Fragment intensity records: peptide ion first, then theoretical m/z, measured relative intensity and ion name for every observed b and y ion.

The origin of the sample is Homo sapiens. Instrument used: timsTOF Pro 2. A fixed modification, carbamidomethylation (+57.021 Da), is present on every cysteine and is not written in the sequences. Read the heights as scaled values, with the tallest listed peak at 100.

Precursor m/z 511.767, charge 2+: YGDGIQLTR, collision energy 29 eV
221.092	13	b2
276.167	10	y2
336.119	20	b3
389.251	37	y3
393.140	5	b4
506.225	11	b5
517.309	54	y4
630.393	57	y5
634.283	11	b6
687.415	41	y6
747.367	11	b7
802.442	76	y7
859.463	100	y8

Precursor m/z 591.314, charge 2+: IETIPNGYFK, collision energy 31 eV
243.134	26	b2
294.181	33	y2
344.182	33	b3
514.266	45	y4
628.309	84	y5
725.362	100	y6
725.383	23	b7
838.446	39	y7
939.493	37	y8
1068.536	5	y9

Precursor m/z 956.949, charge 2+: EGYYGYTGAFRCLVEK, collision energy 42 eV
488.308	46	y4
513.198	93	b4
804.440	59	y6
1022.545	54	y8
1079.567	100	y9
1180.614	94	y10
1343.678	19	y11

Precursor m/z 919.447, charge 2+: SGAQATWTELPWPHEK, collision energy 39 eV
276.155	47	y2
413.214	20	y3
415.194	46	b5
510.267	39	y4
516.241	53	b6
696.346	19	y5
702.321	38	b7
793.399	100	y6
803.368	48	b8
906.483	33	y7
932.411	77	b9
1035.526	23	y8
1045.495	27	b10
1136.573	26	y9
1322.653	43	y10
1423.700	23	y11
1494.738	22	y12

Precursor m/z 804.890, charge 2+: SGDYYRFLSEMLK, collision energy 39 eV
260.197	100	y2
391.237	73	y3
520.280	25	y4
586.214	77	b5
607.312	49	y5
720.396	28	y6
867.464	38	y7
1002.468	9	b8
1089.500	69	b9
1218.543	50	b10
1349.583	55	b11
1462.667	19	b12

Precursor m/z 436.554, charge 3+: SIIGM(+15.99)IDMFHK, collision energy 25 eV
497.728	79	y8++
554.270	61	y9++
562.281	76	y4
677.308	25	y5
790.392	100	y6
937.427	33	y7
994.448	36	y8

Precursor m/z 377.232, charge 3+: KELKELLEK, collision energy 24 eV
258.145	100	b2
276.155	59	y2
371.229	25	b3
389.239	12	y3
492.292	55	b8++
499.324	41	b4
502.324	42	y4
631.366	37	y5
741.451	18	b6
759.461	28	y6
872.545	13	y7

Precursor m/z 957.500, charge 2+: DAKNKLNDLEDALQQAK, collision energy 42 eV
429.209	65	b4
658.388	57	y6
670.388	95	b6
784.431	93	b7
899.458	100	b8
902.458	55	y8
1244.612	81	y11
1256.612	27	b11
1357.696	77	y12
1485.791	29	y13

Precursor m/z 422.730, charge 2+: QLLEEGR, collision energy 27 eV
242.150	8	b2
361.183	11	y3
484.277	16	b4
490.226	81	y4
603.310	100	y5
613.319	20	b5
716.394	14	y6

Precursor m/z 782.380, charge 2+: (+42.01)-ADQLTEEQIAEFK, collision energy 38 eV
294.181	100	y2
357.140	53	b3
470.225	60	b4
494.261	83	y4
571.272	28	b5
607.345	44	y5
700.315	32	b6
735.404	64	y6
829.357	53	b7
864.446	53	y7
957.416	34	b8
993.489	44	y8
1070.500	68	b9
1094.536	92	y9
1141.537	21	b10
1207.620	71	y10